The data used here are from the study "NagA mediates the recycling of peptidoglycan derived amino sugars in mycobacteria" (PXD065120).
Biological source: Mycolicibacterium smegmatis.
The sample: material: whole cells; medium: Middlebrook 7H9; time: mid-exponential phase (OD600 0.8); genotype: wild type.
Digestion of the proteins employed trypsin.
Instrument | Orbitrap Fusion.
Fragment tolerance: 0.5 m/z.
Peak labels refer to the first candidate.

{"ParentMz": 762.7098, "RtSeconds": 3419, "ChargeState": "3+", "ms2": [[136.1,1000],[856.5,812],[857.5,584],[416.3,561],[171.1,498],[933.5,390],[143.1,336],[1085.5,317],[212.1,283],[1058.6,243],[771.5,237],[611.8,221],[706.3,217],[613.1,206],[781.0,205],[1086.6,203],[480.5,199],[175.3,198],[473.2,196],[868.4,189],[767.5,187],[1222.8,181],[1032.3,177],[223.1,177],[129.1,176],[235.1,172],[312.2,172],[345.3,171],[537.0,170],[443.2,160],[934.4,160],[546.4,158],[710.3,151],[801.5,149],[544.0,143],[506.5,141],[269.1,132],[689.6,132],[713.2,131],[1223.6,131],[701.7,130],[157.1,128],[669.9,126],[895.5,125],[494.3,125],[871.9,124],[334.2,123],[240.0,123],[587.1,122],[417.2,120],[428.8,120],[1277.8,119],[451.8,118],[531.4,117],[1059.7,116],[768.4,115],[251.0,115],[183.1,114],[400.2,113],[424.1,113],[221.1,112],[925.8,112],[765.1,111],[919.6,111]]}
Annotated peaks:
175.3	y1 +R
345.3	y3 +AV
416.3	y4 +A
531.4	y5 +D
856.5	y8 +PEV
428.8	y8(2+)
1085.5	y10 +ND
1222.8	y11 +H
611.8	y11(2+)
771.5	y14(2+) +GYV
933.5	y17(2+) +PNL
1058.6	y19(2+) +YS
706.3	y19(3+)
171.1	b2 +VA
334.2	b3 +Y
157.1	y1-H2O
143.1	a2
136.1	imm. Y
417.2	y4 M+1
1086.6	y10 M+1
1223.6	y11 M+1
Sequences that fit:
- VAYSPNLGYVHNDPEVDAAVR (99%)
Modifications: none; Chemical formula: C101H152N28O33; Mass error: -0.0 ppm; Cleavages seen: 11 of 20; Protein: amidase (MSMEI_2437, I7FBM2); Species: Mycolicibacterium smegmatis; Neutral mass: 2285.108 Da